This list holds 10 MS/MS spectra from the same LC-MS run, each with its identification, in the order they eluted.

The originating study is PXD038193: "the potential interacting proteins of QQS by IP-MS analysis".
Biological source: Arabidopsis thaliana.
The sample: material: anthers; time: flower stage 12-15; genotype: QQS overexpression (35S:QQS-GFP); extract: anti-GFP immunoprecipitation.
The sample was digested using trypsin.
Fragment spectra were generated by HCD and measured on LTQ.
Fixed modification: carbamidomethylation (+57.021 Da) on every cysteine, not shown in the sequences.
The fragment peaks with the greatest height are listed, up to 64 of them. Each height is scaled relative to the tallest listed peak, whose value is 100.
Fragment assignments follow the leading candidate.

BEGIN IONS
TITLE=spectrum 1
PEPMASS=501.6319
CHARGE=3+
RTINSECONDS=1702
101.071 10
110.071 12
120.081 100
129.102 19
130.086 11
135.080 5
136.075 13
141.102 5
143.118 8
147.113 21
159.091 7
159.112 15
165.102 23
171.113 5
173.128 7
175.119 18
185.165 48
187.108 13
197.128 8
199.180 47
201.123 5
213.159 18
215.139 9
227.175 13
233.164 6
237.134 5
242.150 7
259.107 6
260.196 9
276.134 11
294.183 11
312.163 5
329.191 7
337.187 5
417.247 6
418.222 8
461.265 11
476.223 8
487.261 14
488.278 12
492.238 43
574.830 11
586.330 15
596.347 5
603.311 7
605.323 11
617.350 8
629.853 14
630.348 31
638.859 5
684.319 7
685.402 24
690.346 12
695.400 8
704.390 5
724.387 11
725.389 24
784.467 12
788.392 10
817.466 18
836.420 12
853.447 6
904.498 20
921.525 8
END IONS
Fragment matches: 175.12 [y(1) +R], 329.19 [y(3) +PG], 165.10 [y(3) 2+], 487.26 [y(5) +GT], 586.33 [y(6) +V], 685.40 [y(7) +V], 784.47 [y(8) +V], 921.53 [y(9) +H], 461.27 [y(9) 2+], 574.83 [y(12) 2+ +AGV], 638.86 [y(13) 2+ +Q], 695.40 [y(14) 2+ +L], 227.18 [b(2) +IL], 312.16 [y(3)-NH3], 904.50 [y(9)-NH3], 629.85 [y(13)-H2O 2+], 630.35 [y(13)-NH3 2+], 199.18 [a(2)], 101.07 [imm Q], 110.07 [imm H]
Proposed peptides:
#1 ILQAGVHVVVGTPGR (near certain, 99%)

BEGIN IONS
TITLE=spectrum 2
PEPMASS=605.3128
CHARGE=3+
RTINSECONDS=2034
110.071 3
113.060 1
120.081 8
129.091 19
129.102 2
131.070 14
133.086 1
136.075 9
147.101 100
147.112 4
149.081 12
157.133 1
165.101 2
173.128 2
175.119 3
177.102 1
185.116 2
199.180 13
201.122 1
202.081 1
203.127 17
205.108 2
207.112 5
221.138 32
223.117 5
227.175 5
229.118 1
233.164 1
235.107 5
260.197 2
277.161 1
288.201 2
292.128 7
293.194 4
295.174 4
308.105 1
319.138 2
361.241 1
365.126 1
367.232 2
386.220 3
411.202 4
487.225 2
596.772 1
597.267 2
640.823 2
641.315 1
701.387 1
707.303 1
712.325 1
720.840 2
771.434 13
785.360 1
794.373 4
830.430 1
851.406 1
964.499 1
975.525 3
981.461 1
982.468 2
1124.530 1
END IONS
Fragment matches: 147.11 [y(1) +K], 260.20 [y(2) +I], 361.24 [y(3) +T], 640.82 [y(11) 2+], 720.84 [y(12) 2+ +C], 794.37 [y(13) 2+ +F], 227.18 [b(2) +IL], 129.10 [y(1)-H2O], 712.33 [y(12)-NH3 2+], 785.36 [y(13)-H2O 2+], 199.18 [a(2)], 110.07 [imm H], 120.08 [imm F]
Proposed peptides:
#1 ILFCGVCHTDLHTIK (very likely, 90%)

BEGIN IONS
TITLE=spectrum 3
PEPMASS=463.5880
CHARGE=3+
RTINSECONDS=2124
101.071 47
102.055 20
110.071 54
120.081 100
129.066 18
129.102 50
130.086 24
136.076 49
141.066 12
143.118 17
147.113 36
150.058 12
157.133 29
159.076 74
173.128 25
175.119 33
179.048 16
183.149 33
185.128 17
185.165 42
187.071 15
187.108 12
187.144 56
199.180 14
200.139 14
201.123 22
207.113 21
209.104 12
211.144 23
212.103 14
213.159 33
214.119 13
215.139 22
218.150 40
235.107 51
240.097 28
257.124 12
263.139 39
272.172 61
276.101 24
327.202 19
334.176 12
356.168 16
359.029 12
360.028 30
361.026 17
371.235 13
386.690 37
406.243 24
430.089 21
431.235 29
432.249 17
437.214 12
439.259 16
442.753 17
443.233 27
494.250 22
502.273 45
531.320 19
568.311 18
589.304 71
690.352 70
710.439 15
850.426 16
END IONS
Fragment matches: 175.12 [y(1) +R], 431.24 [y(3) +QQ], 502.27 [y(4) +A], 589.30 [y(5) +S], 690.35 [y(6) +T], 568.31 [b(6)-H2O], 101.07 [a(1)]
Proposed peptides:
#1 QSVLSAITSAQQR (very likely, 90%)

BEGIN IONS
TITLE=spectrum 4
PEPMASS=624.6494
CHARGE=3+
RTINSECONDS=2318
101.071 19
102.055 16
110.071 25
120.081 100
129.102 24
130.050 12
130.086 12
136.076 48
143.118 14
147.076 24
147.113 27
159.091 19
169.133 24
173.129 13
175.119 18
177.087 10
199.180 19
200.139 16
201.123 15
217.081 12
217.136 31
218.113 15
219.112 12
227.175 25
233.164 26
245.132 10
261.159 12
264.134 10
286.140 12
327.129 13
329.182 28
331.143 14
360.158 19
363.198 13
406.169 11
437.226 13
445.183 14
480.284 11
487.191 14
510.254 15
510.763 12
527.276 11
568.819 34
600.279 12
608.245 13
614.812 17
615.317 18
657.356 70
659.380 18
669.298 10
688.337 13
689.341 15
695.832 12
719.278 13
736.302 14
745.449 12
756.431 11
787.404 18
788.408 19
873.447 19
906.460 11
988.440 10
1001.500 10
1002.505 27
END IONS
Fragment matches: 147.11 [y(1) +K], 657.36 [y(7)], 329.18 [y(7) 2+], 756.43 [y(8) +V], 568.82 [y(12) 2+], 331.14 [b(3) +CGI], 445.18 [b(4) +N], 608.25 [b(5) +Y], 736.30 [b(6) +Q], 129.10 [y(1)-H2O], 130.09 [y(1)-NH3], 200.14 [y(2)-H2O], 201.12 [y(2)-NH3], 719.28 [b(6)-NH3], 286.14 [internal GDL], 327.13 [internal PGGD], 406.17 [internal NYQ], 480.28 [internal PPSVV], 101.07 [imm Q], 136.08 [imm Y]
Proposed peptides:
#1 CGINYQPPSVVPGGDLAK (very likely, 90%)

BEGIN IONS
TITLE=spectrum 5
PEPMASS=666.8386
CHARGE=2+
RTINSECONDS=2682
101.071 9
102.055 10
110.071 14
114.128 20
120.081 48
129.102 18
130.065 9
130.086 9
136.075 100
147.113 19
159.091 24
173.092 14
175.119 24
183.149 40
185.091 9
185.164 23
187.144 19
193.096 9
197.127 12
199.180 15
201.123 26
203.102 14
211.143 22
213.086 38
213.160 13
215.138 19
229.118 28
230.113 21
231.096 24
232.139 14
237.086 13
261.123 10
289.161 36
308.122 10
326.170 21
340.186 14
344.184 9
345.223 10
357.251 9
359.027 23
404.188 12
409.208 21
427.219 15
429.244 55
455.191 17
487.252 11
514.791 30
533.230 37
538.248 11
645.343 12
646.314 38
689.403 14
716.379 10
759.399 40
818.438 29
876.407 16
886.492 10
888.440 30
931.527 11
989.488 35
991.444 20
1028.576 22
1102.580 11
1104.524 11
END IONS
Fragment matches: 175.12 [y(1) +R], 289.16 [y(2) +N], 404.19 [y(3) +D], 533.23 [y(4) +E], 646.31 [y(5) +I], 759.40 [y(6) +L], 888.44 [y(7) +E], 989.49 [y(8) +T], 1102.58 [y(9) +L], 231.10 [b(2) +ET], 344.18 [b(3) +L], 213.09 [b(2)-H2O], 326.17 [b(3)-H2O], 427.22 [b(4)-H2O], 102.06 [a(1)], 203.10 [a(2)]
Proposed peptides:
#1 ETLTELIEDNR (near certain, 99%)
Another precursor seems to contribute: AAYPIEFIPNAK (2+, m/z 667.36): 147.11 [y(1)], 429.24 [y(4)], 818.44 [y(7)], 931.53 [y(8)], 1028.58 [y(9)]

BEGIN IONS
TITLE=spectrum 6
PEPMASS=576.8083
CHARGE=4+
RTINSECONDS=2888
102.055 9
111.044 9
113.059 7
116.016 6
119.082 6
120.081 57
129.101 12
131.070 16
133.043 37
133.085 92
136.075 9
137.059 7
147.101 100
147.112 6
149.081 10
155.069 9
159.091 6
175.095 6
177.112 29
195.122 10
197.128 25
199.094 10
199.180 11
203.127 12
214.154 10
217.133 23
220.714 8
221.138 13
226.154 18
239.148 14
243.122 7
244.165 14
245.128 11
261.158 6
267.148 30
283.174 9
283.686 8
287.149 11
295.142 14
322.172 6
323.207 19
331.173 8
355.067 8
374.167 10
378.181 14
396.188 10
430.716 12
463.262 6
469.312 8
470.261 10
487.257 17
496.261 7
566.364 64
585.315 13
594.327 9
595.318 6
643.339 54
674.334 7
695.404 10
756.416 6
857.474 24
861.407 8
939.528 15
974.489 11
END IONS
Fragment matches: 147.11 [y(1) +K], 244.17 [y(2) +P], 469.31 [y(4) +PK], 566.36 [y(5) +P], 283.69 [y(5) 2+], 695.40 [y(6) +E], 939.53 [y(8) +PF], 496.26 [b(9) 2+], 129.10 [y(1)-H2O], 226.15 [y(2)-H2O], 861.41 [b(8)-NH3], 430.72 [b(8)-H2O 2+], 974.49 [b(9)-NH3], 487.26 [b(9)-H2O 2+], 594.33 [b(11)-H2O 2+], 674.33 [b(12)-H2O 2+], 214.15 [a(2)], 323.21 [internal PPK], 374.17 [internal PFE], 102.06 [imm E], 120.08 [imm F], 133.04 [imm C(cam)]
Proposed peptides:
#1 QIEDAHIAILTCPFEPPKPK (very likely, 90%)

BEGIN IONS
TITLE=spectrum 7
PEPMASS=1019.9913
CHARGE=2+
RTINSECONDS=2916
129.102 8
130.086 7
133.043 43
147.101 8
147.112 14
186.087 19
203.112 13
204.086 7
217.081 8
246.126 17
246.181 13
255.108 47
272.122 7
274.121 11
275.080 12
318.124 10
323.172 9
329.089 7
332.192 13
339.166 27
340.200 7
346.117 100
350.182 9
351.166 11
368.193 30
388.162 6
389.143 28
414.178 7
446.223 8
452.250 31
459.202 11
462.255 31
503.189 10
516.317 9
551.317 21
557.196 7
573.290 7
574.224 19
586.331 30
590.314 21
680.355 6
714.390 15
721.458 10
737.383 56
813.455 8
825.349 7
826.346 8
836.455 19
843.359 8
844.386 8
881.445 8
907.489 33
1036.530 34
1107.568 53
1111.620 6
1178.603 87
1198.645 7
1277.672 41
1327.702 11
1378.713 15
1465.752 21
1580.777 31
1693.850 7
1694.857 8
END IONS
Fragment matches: 147.11 [y(1) +K], 246.18 [y(2) +V], 462.26 [y(4) +SE], 590.31 [y(5) +Q], 737.38 [y(6) +F], 836.46 [y(7) +V], 907.49 [y(8) +A], 1036.53 [y(9) +E], 1107.57 [y(10) +A], 1178.60 [y(11) +A], 1277.67 [y(12) +V], 1378.71 [y(13) +T], 1465.75 [y(14) +S], 1580.78 [y(15) +D], 1693.85 [y(16) +I], 186.09 [b(2) +AN], 346.12 [b(3) +C], 459.20 [b(4) +I], 574.22 [b(5) +D], 129.10 [y(1)-H2O], 130.09 [y(1)-NH3], 573.29 [y(5)-NH3], 329.09 [b(3)-NH3], 557.20 [b(5)-NH3], 843.36 [b(8)-H2O], 318.12 [a(3)], 217.08 [internal SE], 246.13 [internal CI-CO], 272.12 [internal AAE], 274.12 [internal CI], 275.08 [internal NC], 388.16 [internal NCI], 503.19 [internal NCID], 133.04 [imm C(cam)], 1694.86 [y(16) 13C]
Proposed peptides:
#1 ANCIDSTVAAEAVFQSEVK (near certain, 99%)

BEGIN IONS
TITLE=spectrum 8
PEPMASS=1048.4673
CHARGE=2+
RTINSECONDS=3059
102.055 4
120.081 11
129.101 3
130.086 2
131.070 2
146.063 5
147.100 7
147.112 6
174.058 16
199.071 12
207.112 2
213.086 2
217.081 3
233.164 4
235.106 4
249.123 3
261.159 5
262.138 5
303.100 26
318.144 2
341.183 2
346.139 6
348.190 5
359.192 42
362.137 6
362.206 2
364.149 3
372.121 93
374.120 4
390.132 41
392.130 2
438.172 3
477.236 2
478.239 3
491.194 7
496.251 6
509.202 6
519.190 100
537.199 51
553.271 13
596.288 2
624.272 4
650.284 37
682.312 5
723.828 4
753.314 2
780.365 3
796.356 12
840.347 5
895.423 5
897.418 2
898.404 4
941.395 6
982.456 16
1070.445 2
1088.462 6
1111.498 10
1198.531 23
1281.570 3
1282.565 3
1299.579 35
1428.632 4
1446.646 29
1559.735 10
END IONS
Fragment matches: 147.11 [y(1) +K], 262.14 [y(2) +D], 359.19 [y(3) +P], 496.25 [y(4) +H], 553.27 [y(5) +G], 682.31 [y(6) +E], 796.36 [y(7) +N], 895.42 [y(8) +V], 982.46 [y(9) +S], 1111.50 [y(10) +E], 1198.53 [y(11) +S], 1299.58 [y(12) +T], 1446.65 [y(13) +F], 723.83 [y(13) 2+], 1559.74 [y(14) +L], 780.37 [y(14) 2+], 897.42 [y(16) 2+ +SF], 174.06 [b(1) +(+42.01)-M], 303.10 [b(2) +E], 390.13 [b(3) +S], 537.20 [b(4) +F], 650.28 [b(5) +L], 898.40 [b(7) +FT], 129.10 [y(1)-H2O], 130.09 [y(1)-NH3], 341.18 [y(3)-H2O], 478.24 [y(4)-H2O], 1281.57 [y(12)-H2O], 1428.63 [y(13)-H2O], 372.12 [b(3)-H2O], 519.19 [b(4)-H2O], 1282.57 [b(11)-H2O], 146.06 [a(1)], 362.14 [a(3)], 509.20 [a(4)], 199.07 [internal ES-H2O], 207.11 [internal SF-CO], 213.09 [internal PD], 217.08 [internal ES], 233.16 [internal FL-CO], 235.11 [internal SF], 249.12 [internal FT], 261.16 [internal FL], 346.14 [internal ESF-H2O], 348.19 [internal SFL], 362.21 [internal LFT], 364.15 [internal ESF], 438.17 [internal NEGH], 477.24 [internal ESFL], 102.06 [imm E], 120.08 [imm F]
Proposed peptides:
#1 (+42.01)-MESFLFTSESVNEGHPDK (near certain, 99%)

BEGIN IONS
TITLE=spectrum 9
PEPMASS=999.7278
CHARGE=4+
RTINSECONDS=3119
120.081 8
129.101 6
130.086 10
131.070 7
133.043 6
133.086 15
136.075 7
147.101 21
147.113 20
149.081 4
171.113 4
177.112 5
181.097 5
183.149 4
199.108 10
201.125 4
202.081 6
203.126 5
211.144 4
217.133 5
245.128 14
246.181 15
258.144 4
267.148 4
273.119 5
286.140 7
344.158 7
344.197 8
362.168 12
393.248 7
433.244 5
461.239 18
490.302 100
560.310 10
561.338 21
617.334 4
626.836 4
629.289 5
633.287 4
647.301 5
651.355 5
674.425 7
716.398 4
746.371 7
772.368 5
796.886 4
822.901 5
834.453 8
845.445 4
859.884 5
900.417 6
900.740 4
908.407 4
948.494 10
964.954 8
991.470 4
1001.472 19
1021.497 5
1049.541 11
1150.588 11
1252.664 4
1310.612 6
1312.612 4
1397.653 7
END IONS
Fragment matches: 147.11 [y(1) +K], 246.18 [y(2) +V], 393.25 [y(3) +F], 490.30 [y(4) +P], 561.34 [y(5) +A], 674.43 [y(6) +L], 834.45 [y(7) +C], 948.49 [y(8) +N], 1049.54 [y(9) +T], 1150.59 [y(10) +T], 1310.61 [y(11) +C], 1397.65 [y(12) +S], 1312.61 [y(23) 2+], 286.14 [b(3) +GDI], 647.30 [b(6) +PTY], 746.37 [b(7) +V], 845.45 [b(8) +V], 129.10 [y(1)-H2O], 130.09 [y(1)-NH3], 629.29 [b(6)-H2O], 258.14 [a(3)], 171.11 [internal PT-CO], 181.10 [internal PT-H2O], 183.15 [internal IP-CO], 199.11 [internal PT], 201.13 [internal IS], 202.08 [internal SN], 211.14 [internal IP], 217.13 [internal PF-CO], 245.13 [internal PF], 273.12 [internal SNA], 344.16 [internal PTY-H2O], 344.20 [internal PFV], 362.17 [internal PTY], 461.24 [internal PTYV], 560.31 [internal PTYVV], 120.08 [imm F], 133.04 [imm C(cam)], 136.08 [imm Y]
Proposed peptides:
#1 GDIPTYVVGVNADAYSHDEPIISNASCTTNCLAPFVK (very likely, 90%)

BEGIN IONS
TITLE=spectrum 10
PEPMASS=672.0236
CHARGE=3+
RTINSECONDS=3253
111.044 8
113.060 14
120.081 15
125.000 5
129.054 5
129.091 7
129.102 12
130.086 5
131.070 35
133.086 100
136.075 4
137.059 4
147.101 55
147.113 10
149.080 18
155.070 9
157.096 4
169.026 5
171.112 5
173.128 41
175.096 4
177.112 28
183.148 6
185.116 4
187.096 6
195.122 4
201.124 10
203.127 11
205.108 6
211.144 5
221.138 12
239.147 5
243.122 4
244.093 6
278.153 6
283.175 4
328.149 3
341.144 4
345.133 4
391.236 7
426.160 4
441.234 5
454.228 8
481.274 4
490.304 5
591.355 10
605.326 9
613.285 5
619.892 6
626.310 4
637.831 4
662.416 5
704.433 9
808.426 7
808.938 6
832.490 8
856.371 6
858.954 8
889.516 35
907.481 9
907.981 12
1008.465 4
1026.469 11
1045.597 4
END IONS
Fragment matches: 147.11 [y(1) +K], 278.15 [y(2) +M], 391.24 [y(3) +L], 490.30 [y(4) +V], 591.36 [y(5) +T], 704.43 [y(6) +L], 832.49 [y(8) +GA], 889.52 [y(9) +G], 1045.60 [y(11) +GV], 244.09 [b(3) +AGD], 341.14 [b(4) +P], 454.23 [b(5) +I], 626.31 [b(7) +TA], 856.37 [b(9) +DD], 1026.47 [b(11) +LG], 129.10 [y(1)-H2O], 130.09 [y(1)-NH3], 1008.47 [b(11)-H2O]
Proposed peptides:
#1 AGDPITADDLGVGGALTVLMK (near certain, 99%)